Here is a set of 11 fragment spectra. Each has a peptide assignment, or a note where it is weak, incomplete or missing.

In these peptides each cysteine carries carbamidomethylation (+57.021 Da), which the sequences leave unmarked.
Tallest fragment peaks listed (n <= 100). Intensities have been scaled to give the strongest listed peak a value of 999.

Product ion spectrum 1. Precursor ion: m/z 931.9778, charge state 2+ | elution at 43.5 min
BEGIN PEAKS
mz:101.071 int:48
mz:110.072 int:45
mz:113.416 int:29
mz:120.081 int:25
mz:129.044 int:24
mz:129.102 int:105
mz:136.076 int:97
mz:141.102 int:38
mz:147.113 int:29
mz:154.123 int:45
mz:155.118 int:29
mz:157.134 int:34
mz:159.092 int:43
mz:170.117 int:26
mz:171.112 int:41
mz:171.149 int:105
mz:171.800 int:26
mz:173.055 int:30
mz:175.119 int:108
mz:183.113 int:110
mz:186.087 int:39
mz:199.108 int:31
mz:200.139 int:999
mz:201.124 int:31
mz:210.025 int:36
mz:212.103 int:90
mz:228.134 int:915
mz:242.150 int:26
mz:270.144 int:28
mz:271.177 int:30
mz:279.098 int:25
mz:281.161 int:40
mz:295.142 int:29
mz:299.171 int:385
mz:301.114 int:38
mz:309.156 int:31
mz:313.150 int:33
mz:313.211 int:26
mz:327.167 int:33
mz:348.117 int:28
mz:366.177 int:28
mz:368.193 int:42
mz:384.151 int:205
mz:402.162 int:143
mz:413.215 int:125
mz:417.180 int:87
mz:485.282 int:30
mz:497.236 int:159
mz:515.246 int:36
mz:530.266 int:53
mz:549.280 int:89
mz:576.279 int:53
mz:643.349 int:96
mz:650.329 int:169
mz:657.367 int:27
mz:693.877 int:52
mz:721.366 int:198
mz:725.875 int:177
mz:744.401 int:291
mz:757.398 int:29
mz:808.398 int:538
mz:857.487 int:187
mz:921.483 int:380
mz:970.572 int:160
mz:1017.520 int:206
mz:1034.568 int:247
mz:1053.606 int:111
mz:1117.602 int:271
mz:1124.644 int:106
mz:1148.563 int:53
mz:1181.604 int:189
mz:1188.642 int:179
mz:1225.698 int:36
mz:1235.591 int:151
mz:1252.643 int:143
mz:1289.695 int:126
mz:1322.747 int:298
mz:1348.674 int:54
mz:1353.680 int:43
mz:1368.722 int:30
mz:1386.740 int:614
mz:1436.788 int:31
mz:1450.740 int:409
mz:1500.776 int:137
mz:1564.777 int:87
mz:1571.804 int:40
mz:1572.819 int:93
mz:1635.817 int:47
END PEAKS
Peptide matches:
1. NIANPTAM[+15.9949]LLSATNM[+15.9949]LR 0.99
Modifications: oxidation on M8 and oxidation on M15
What each peak is: internal PT-CO at 171.11; y1 at 175.12; internal LS-H2O at 183.11; internal AN at 186.09; internal PT at 199.11; a2 at 200.14; internal LS at 201.12; internal NP at 212.10; b2 at 228.13; internal PTA at 270.14; a3 at 271.18; b3-H2O at 281.16; internal NPT-H2O at 295.14; b3 at 299.17; internal NPT at 313.15; b4 at 413.22; internal PTAM[+15.9949] at 417.18; y4-CH4SO at 485.28; internal PTAM[+15.9949]L at 530.27; y4 at 549.28; internal PTAM[+15.9949]LL at 643.35; y5 at 650.33; y6-CH4SO at 657.37; y13-CH4SO 2+ at 693.88; y6 at 721.37; y13 2+ at 725.88; y7-CH4SO at 744.40; y7 at 808.40; y8-CH4SO at 857.49; y8 at 921.48; y9-CH4SO at 970.57; y9 at 1034.57; y10-CH4SO at 1117.60; y10 at 1181.60; y11-CH4SO at 1188.64; y11 at 1252.64; y12-CH4SO at 1289.70; y12 at 1353.68; y13-CH4SO at 1386.74; y13 at 1450.74; y14-CH4SO at 1500.78; y14 at 1564.78; y15 at 1635.82

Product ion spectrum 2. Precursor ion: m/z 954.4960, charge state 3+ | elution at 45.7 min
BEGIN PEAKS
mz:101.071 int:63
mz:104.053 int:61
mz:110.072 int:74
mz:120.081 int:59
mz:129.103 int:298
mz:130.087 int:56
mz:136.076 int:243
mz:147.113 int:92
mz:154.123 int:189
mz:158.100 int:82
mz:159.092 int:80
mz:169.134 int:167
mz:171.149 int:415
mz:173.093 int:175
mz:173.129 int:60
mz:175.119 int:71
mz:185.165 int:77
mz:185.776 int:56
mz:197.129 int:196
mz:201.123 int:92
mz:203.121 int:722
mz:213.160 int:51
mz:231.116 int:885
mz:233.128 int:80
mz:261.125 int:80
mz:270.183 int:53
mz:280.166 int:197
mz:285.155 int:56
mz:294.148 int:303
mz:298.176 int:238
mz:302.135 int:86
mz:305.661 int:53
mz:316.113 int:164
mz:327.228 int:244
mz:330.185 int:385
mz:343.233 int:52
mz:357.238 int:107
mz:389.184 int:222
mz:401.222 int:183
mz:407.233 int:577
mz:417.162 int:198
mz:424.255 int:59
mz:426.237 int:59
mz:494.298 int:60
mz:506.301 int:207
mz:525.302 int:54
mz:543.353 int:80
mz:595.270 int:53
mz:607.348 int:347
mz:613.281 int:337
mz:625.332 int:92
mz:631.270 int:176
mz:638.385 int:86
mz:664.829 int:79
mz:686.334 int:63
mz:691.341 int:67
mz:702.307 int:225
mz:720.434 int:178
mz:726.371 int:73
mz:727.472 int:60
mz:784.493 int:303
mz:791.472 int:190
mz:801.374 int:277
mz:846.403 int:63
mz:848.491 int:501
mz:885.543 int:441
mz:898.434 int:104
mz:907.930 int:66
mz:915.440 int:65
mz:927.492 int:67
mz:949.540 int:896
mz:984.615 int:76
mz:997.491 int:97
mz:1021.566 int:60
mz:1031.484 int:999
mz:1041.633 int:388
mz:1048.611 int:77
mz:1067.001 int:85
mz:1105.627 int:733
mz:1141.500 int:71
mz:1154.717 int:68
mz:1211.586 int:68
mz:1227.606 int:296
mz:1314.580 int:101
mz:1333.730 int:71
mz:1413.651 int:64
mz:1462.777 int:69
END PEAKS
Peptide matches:
1. MVVASDKDGQPVTAEDLGVTGALTVLM[+15.9949]K 0.99
Modifications: oxidation on M27
What each peak is: Q immonium at 101.07; M immonium at 104.05; y1-H2O at 129.10; y1-NH3 at 130.09; y1 at 147.11; internal PV-CO at 169.13; internal TA at 173.09; internal VT-CO at 173.13; internal VL-CO at 185.17; internal PV at 197.13; internal VT at 201.12; a2 at 203.12; internal VL at 213.16; b2 at 231.12; internal LM[+15.9949] at 261.13; internal VVA at 270.18; internal PVT-H2O at 280.17; y2 at 294.15; internal PVT at 298.18; internal TAE at 302.14; internal AED at 316.11; b3 at 330.19; y3-CH4SO at 343.23; b4 at 401.22; y3 at 407.23; internal TAED at 417.16; internal QPVT at 426.24; y4 at 506.30; y5-CH4SO at 543.35; y5 at 607.35; internal PVTAED at 613.28; b13 2+ at 664.83; b14-H2O 2+ at 691.34; y6 at 720.43; y7-CH4SO at 727.47; y8-CH4SO at 784.49; y7 at 791.47; b8 at 846.40; y8 at 848.49; y9-CH4SO at 885.54; b18-H2O 2+ at 898.43; y9 at 949.54; y10-CH4SO at 984.62; b10 at 1031.48; y11-CH4SO at 1041.63; y10 at 1048.61; y11 at 1105.63; y12-CH4SO at 1154.72; b12 at 1227.61; y13 at 1333.73; y14 at 1462.78

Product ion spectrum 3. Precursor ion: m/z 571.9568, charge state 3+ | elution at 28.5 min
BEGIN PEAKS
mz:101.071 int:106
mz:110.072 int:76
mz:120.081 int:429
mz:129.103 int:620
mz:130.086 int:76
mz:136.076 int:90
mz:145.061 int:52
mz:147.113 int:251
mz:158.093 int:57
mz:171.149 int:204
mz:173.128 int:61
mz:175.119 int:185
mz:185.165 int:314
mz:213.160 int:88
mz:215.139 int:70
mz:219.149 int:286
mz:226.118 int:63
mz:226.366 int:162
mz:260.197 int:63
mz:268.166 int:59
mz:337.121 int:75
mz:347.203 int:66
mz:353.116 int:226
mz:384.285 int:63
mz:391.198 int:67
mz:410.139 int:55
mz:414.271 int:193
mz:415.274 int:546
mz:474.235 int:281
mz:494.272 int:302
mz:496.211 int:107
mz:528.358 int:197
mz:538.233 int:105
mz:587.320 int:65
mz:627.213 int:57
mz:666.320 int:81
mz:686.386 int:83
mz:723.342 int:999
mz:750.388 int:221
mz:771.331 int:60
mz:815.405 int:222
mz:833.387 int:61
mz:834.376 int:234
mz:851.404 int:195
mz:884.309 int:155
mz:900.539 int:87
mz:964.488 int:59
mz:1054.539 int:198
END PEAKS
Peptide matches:
1. VIKDFM[+15.9949]IQGGDFTAR 0.99
Modifications: oxidation on M6
What each peak is: Q immonium at 101.07; F immonium at 120.08; y1-NH3 at 158.09; y1 at 175.12; a2 at 185.17; b2 at 213.16; y3 at 347.20; internal KDF at 391.20; internal DFM[+15.9949] at 410.14; y9-NH3 2+ at 474.24; y4 at 494.27; internal KDFM[+15.9949] at 538.23; y6 at 666.32; b6-CH4SO at 686.39; y7 at 723.34; b6 at 750.39; y8-H2O at 833.39; y8-NH3 at 834.38; y8 at 851.40; y9 at 964.49

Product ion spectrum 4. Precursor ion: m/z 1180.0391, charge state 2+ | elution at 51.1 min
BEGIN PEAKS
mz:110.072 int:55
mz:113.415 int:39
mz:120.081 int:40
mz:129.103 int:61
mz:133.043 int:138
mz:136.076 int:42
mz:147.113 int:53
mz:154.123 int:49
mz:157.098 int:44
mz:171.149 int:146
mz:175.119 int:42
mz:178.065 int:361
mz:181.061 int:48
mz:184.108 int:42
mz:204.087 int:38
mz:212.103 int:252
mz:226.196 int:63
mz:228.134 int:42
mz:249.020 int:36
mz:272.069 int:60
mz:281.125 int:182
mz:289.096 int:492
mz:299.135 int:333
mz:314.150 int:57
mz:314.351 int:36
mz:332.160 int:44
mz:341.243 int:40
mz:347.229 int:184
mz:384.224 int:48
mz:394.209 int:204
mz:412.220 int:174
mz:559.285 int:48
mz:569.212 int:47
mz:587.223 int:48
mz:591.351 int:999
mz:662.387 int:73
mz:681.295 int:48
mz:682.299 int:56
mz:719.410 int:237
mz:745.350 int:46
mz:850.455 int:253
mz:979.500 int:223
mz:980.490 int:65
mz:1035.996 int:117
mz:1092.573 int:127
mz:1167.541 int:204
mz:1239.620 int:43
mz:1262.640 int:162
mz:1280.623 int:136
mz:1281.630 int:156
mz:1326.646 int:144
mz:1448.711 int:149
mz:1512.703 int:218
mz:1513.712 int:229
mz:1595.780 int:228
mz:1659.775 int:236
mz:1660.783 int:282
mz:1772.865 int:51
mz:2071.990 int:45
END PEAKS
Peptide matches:
1. CQPNSIFGESM[+15.9949]IEMGAPFSLK 0.99
Modifications: oxidation on M11
What each peak is: F immonium at 120.08; y1-H2O at 129.10; a1 at 133.04; y1 at 147.11; internal PN-CO at 184.11; internal PN at 212.10; b2-NH3 at 272.07; internal PNS-H2O at 281.13; b2 at 289.10; internal PNS at 299.14; internal PFS-H2O at 314.15; internal PFS at 332.16; y3 at 347.23; internal PNSI at 412.22; internal PNSIF at 559.29; b5-H2O at 569.21; b5 at 587.22; y5 at 591.35; y6 at 662.39; b6-H2O at 682.30; y7 at 719.41; y8 at 850.46; y9 at 979.50; y19 2+ at 1036.00; y10 at 1092.57; y11 at 1239.62; y12-CH4SO at 1262.64; y12 at 1326.65; y14-CH4SO at 1448.71; y14 at 1512.70; y14 iso1 at 1513.71; y15-CH4SO at 1595.78; y15 at 1659.78; y15 iso1 at 1660.78; y16 at 1772.87

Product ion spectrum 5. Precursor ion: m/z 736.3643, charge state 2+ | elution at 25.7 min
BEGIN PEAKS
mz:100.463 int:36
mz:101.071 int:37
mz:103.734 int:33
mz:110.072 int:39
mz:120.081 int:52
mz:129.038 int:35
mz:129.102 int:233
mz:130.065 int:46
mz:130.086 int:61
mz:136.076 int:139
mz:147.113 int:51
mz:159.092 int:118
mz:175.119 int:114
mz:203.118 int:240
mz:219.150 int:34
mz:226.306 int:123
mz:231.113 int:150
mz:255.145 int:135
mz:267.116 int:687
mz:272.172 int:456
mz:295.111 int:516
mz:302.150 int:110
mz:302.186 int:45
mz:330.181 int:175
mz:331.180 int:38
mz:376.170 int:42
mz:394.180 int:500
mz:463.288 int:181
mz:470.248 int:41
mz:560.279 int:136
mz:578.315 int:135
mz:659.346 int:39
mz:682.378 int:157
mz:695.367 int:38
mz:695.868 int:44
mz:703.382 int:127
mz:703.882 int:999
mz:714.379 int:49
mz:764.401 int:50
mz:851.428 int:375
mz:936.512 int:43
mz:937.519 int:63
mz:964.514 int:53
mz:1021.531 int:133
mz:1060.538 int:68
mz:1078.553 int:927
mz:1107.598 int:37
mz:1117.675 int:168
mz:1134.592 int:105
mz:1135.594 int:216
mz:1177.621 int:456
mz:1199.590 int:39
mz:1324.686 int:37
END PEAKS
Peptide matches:
1. M[+15.9949]FVGGLSWDTSKK 0.99
Modifications: oxidation on M1
What each peak is: F immonium at 120.08; y1-H2O at 129.10; y1-NH3 at 130.09; y1 at 147.11; W immonium at 159.09; b2-CH4SO at 231.11; a2 at 267.12; b2 at 295.11; b3-CH4SO at 330.18; b3-H2O at 376.17; b3 at 394.18; y4 at 463.29; y5 at 578.32; y6 at 764.40; y7 at 851.43; y8 at 964.51; y9 at 1021.53; y10-H2O at 1060.54; y10 at 1078.55; y11 at 1177.62; y12 at 1324.69

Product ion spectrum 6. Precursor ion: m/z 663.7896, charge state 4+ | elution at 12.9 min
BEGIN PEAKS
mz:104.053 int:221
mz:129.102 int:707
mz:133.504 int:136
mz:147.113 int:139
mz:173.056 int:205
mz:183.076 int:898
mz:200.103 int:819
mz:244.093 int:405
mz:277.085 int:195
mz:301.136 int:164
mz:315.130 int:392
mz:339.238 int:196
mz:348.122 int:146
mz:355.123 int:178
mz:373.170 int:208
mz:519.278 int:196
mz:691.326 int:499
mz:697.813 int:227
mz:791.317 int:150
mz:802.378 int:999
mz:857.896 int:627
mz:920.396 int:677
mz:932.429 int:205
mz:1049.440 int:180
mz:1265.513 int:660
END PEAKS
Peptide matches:
1. AQDGAAMEM[+15.9949]QPLKSEEGGDGDEKDK 0.45
2. AQDGAAM[+15.9949]EMQPLKSEEGGDGDEKDK 0.45
Too few site-determining ions to place the modification firmly.
What each peak is for the leading candidate: M immonium at 104.05; y1-H2O at 129.10; y1 at 147.11; internal DG at 173.06; b2-NH3 at 183.08; b2 at 200.10; internal QD at 244.09; internal EM[+15.9949] at 277.09; b3 at 315.13; internal PLK at 339.24; b4-NH3 at 355.12; internal DEK at 373.17; y4 at 519.28; y6 at 691.33; y15 2+ at 802.38; y16-NH3 2+ at 857.90; y9 at 920.40; y10 at 1049.44; y12 at 1265.51

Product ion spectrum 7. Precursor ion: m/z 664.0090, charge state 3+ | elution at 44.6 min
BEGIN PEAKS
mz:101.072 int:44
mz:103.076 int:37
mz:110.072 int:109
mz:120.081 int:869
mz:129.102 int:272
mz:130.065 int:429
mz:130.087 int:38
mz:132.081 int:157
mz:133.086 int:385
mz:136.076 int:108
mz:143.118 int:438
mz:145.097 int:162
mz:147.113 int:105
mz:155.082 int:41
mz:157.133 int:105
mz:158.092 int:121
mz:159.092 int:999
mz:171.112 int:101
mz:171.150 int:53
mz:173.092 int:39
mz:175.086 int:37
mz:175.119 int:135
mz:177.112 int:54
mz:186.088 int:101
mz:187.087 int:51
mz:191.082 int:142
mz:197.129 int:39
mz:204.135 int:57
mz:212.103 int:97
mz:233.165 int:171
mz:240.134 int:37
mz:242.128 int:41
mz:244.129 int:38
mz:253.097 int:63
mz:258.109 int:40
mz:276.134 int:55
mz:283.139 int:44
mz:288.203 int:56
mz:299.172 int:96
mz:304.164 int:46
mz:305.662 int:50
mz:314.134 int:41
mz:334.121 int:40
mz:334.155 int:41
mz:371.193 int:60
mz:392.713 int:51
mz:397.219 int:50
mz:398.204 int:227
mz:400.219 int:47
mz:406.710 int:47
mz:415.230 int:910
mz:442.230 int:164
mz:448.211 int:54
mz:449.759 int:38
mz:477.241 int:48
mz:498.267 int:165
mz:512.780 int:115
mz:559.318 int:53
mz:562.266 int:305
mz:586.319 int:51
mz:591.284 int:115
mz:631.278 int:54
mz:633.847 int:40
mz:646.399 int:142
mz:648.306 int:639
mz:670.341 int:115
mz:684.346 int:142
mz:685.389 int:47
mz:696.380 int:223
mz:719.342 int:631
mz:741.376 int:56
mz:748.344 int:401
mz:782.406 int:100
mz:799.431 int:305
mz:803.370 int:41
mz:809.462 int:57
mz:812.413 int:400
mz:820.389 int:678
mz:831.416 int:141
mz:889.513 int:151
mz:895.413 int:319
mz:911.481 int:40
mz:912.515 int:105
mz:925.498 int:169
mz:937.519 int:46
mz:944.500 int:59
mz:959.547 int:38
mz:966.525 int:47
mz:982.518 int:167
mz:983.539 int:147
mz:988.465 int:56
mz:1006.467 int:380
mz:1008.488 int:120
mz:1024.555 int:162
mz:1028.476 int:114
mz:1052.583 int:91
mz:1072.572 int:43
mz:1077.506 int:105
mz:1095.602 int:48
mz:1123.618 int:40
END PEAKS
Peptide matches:
1. GLPTDKIDAALFWM[+15.9949]PNGK 0.99
Modifications: oxidation on M14
What each peak is: F immonium at 120.08; y1-H2O at 129.10; y1-NH3 at 130.09; a2 at 143.12; y1 at 147.11; W immonium at 159.09; b2 at 171.11; y2 at 204.14; internal DAA at 258.11; internal PTD at 314.13; internal IDAA at 371.19; y4-H2O at 397.22; y4-NH3 at 398.20; y4 at 415.23; internal PTDK at 442.23; y7 2+ at 448.21; y5-CH4SO at 498.27; y5 at 562.27; internal PTDKID at 670.34; y6-CH4SO at 684.35; y6 at 748.34; y7-CH4SO at 831.42; y7 at 895.41; b9 at 911.48; y8-CH4SO at 944.50; b10 at 982.52; y8 at 1008.49; b11 at 1095.60

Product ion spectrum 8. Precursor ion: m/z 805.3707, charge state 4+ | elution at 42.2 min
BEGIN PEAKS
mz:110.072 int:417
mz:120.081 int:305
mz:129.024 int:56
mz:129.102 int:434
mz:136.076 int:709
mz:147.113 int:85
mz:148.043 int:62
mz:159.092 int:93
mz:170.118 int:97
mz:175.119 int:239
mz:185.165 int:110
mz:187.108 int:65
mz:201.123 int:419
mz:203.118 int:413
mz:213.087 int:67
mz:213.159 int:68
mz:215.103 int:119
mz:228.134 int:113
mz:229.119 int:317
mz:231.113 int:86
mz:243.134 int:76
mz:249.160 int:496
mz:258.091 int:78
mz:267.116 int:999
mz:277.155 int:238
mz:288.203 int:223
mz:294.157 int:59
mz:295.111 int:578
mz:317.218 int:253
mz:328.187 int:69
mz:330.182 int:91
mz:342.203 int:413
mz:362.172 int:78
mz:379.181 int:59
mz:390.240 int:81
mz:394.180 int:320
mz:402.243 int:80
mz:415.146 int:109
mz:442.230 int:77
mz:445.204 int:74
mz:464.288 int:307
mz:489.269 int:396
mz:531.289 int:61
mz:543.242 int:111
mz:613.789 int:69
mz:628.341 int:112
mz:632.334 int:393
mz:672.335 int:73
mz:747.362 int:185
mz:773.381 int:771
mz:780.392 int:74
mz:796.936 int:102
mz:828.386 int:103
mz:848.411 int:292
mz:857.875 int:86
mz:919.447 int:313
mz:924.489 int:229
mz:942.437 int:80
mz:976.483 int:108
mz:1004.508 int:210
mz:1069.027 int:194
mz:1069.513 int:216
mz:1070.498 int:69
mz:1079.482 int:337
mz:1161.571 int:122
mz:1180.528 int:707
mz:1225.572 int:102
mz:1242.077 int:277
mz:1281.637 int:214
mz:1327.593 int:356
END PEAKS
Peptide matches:
1. M[+15.9949]FVDLNPDSDKIIYSHFTCATDTENIR 0.99
Modifications: oxidation on M1
What each peak is: H immonium at 110.07; F immonium at 120.08; Y immonium at 136.08; y1 at 175.12; internal VD-CO at 187.11; internal DL-CO at 201.12; internal PD at 213.09; internal VD at 215.10; internal LN at 228.13; internal DL at 229.12; b2-CH4SO at 231.11; internal IY-CO at 249.16; a2 at 267.12; internal IY at 277.16; y2 at 288.20; b2 at 295.11; internal VDL at 328.19; b3-CH4SO at 330.18; internal FVD at 362.17; internal IIY at 390.24; b3 at 394.18; y3 at 402.24; internal PDSD at 415.15; internal VDLN at 442.23; b4-CH4SO at 445.20; y4 at 531.29; internal PDSDK at 543.24; y5 at 632.33; b6-CH4SO at 672.34; y6 at 747.36; y21 3+ at 828.39; y7 at 848.41; y14 2+ at 857.88; y8 at 919.45; y24 3+ at 942.44; b18 2+ at 1070.50; y9 at 1079.48; y10 at 1180.53; y21 2+ at 1242.08; y11 at 1327.59

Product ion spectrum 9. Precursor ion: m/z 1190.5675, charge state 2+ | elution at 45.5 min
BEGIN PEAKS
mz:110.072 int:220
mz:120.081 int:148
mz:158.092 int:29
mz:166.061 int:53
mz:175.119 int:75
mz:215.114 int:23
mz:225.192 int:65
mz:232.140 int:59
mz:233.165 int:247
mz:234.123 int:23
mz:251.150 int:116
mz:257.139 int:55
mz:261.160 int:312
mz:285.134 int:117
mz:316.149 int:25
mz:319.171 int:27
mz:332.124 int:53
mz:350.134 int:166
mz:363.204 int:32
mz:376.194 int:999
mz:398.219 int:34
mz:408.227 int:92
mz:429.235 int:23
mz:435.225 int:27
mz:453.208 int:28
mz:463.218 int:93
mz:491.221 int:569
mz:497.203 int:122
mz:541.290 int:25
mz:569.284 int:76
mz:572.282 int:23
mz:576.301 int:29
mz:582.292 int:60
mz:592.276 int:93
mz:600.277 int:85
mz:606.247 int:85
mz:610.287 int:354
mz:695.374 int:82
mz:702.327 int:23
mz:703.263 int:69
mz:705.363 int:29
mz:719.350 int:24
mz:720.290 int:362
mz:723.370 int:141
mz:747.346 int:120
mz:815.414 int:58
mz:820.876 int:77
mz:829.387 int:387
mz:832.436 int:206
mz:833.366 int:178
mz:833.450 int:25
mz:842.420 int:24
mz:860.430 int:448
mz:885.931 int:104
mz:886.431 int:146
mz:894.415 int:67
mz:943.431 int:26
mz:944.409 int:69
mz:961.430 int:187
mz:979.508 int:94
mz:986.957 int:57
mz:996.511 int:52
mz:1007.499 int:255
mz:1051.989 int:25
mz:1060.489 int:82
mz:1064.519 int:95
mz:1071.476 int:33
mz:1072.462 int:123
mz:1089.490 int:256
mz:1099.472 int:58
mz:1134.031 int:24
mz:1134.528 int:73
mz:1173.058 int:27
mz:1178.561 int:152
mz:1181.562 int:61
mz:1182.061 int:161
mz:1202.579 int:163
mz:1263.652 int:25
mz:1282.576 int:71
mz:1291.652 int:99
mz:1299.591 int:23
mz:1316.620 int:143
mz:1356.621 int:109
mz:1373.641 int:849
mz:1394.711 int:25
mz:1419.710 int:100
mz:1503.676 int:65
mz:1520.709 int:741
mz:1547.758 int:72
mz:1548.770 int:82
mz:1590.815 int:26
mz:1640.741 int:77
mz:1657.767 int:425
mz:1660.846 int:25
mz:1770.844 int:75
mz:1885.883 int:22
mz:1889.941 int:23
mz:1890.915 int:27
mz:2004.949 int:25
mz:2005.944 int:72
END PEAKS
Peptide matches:
1. IFFSDIHFGNIQQINDDGSGR 0.99
Modifications: none
What each peak is: H immonium at 110.07; F immonium at 120.08; y1-NH3 at 158.09; y1 at 175.12; y2-NH3 at 215.11; y2 at 232.14; a2 at 233.17; internal IH at 251.15; internal HF-CO at 257.14; b2 at 261.16; internal HF at 285.13; internal SDI at 316.15; y3 at 319.17; internal FSD-H2O at 332.12; internal FSD at 350.13; y4 at 376.19; internal IHF at 398.22; b3 at 408.23; internal SDIH at 453.21; internal FSDI at 463.22; y5 at 491.22; internal FFSD at 497.20; a5 at 582.29; b5-H2O at 592.28; y6 at 606.25; b5 at 610.29; a6 at 695.37; y7-NH3 at 703.26; b6-H2O at 705.36; y7 at 720.29; b6 at 723.37; y15-NH3 2+ at 820.88; y15 2+ at 829.39; a7 at 832.44; y8 at 833.37; b7-H2O at 842.42; b7 at 860.43; y16 2+ at 885.93; y16 2+ iso1 at 886.43; y9-NH3 at 944.41; y9 at 961.43; a8 at 979.51; y18 2+ at 986.96; b8 at 1007.50; y19-NH3 2+ at 1051.99; y19 2+ at 1060.49; b9 at 1064.52; y10-H2O at 1071.48; y10-NH3 at 1072.46; y10 at 1089.49; y20 2+ at 1134.03; b10 at 1178.56; parent-H2O 2+ at 1181.56; parent-NH3 2+ at 1182.06; y11 at 1202.58; a11 at 1263.65; b11 at 1291.65; y12-NH3 at 1299.59; y12 at 1316.62; y13-NH3 at 1356.62; y13 at 1373.64; b12 at 1419.71; y14-NH3 at 1503.68; y14 at 1520.71; b13 at 1547.76; b13 iso1 at 1548.77; y15-NH3 at 1640.74; y15 at 1657.77; b14 at 1660.85; y16 at 1770.84; y17 at 1885.88; b17 at 2004.95

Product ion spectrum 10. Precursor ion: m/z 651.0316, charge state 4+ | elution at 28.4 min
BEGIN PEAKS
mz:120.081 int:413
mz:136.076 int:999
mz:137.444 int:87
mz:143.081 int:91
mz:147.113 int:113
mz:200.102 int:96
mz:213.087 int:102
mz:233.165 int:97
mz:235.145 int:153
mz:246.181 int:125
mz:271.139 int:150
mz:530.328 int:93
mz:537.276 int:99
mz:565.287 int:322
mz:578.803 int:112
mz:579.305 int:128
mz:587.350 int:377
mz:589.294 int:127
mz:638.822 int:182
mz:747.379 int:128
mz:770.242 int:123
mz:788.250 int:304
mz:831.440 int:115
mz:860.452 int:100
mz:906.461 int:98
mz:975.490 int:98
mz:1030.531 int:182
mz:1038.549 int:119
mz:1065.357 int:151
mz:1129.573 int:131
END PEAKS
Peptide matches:
1. DM[+15.9949]HGDSEYNIM[+15.9949]FGPDICGPGTKK 0.90
Modifications: oxidation on M2 and oxidation on M11
What each peak is: F immonium at 120.08; Y immonium at 136.08; y1 at 147.11; internal PD at 213.09; y5 at 530.33; y11 2+ at 565.29; y6 at 587.35; y12 2+ at 638.82; y7 at 747.38; b7-H2O at 770.24; b7 at 788.25; y9 at 975.49; b9 at 1065.36; y11 at 1129.57

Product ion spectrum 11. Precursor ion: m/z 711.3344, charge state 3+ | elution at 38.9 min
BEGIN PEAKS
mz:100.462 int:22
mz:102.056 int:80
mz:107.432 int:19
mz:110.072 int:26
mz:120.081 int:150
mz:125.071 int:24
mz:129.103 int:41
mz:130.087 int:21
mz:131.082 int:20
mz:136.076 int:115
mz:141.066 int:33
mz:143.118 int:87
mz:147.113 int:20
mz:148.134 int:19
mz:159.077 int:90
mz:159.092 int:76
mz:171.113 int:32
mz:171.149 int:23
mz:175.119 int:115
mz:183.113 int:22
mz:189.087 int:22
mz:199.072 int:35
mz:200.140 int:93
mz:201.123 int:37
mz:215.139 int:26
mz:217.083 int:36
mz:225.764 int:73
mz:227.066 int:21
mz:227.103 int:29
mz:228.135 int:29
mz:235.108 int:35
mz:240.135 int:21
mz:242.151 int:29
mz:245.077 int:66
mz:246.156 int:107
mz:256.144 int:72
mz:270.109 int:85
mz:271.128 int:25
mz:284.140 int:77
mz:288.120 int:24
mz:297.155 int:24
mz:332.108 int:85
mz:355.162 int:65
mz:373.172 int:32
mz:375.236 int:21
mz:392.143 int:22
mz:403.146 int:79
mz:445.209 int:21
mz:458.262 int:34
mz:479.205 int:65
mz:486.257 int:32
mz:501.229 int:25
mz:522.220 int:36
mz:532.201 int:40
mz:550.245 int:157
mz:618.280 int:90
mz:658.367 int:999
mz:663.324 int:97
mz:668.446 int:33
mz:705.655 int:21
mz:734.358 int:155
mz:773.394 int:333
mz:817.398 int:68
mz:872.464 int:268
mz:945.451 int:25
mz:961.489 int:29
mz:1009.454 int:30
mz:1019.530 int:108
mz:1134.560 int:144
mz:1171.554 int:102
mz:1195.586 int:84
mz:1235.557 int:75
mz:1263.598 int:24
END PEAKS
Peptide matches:
1. GLSDLQPWPEQM[+15.9949]AIACGSR 0.99
Modifications: oxidation on M12
What each peak is: E immonium at 102.06; a2 at 143.12; W immonium at 159.09; b2 at 171.11; y1 at 175.12; b3-H2O at 240.14; b4-H2O at 355.16; b4 at 373.17; a5 at 458.26; y4 at 479.21; b5 at 486.26; y5 at 550.25; y11 2+ at 618.28; y6 at 663.32; parent-NH3 3+ at 705.66; y7 at 734.36; y8-CH4SO at 817.40; y9-CH4SO at 945.45; y9 at 1009.45; y11-CH4SO at 1171.55; y11 at 1235.56

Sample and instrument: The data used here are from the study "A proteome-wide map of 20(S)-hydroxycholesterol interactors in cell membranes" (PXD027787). Sampled organism(s): Mus musculus. Conditions of this sample: strain: NIH3T3; material: cell lysate; extract: biotinylated 20(S)-hydroxycholesterol probe pulldown. Proteolysis was carried out with trypsin. Fragment ions were generated by HCD.